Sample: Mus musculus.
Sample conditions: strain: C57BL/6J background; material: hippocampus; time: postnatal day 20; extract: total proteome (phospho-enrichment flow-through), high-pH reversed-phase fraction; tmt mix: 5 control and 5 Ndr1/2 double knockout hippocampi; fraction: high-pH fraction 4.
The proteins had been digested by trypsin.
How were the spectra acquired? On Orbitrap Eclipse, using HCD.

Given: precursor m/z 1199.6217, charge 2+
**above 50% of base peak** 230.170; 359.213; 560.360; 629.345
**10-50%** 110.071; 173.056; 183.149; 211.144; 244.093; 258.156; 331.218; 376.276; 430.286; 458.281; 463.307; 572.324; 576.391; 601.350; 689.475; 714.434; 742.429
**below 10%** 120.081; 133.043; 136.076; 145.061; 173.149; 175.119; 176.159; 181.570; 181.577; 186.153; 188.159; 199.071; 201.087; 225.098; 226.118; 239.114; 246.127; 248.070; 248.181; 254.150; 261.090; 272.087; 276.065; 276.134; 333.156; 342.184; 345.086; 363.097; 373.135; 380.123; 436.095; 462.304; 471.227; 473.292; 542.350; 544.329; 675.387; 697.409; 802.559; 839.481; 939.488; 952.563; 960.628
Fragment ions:
376.276 y1
463.307 y2
560.360 y3
675.387 y4
359.213 b1
458.281 b2
572.324 b3
629.345 b4
742.429 b5
839.481 b6
952.563 b7
542.350 y3-H2O
331.218 a1
430.286 a2
544.329 a3
601.350 a4
714.434 a5
183.149 LP-CO internal
211.144 LP internal
261.090 ME internal
342.184 PIM internal
471.227 PIME internal
120.081 immonium F
136.076 immonium Y
230.170 cleaved tag
Plausible peptides: {"[TMT6plex]-EVNGLPIMESNYFDPSK[TMT6plex]": "99%"}
Calculated mass: 2397.2292 Da | Cleavages seen: 11 of 16 | Order not fixed by the main ion series: M8-F13